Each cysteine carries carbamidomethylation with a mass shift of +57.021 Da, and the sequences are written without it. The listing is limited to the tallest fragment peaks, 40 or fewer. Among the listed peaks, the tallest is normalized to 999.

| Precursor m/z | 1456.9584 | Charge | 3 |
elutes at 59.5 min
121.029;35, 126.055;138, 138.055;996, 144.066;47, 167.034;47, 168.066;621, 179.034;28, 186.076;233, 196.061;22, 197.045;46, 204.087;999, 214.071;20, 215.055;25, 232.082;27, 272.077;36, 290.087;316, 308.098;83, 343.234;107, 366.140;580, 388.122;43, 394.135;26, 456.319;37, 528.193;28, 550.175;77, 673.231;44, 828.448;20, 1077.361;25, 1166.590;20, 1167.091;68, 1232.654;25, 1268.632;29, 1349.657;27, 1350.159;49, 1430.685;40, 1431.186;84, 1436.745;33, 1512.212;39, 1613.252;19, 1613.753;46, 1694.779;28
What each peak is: none
Call: no peptide assigned

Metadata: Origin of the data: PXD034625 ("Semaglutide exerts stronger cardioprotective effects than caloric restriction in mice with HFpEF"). Sample source (organism): Mus musculus. Conditions of this sample: material: blood plasma. Proteolysis: trypsin. Fragmentation: HCD.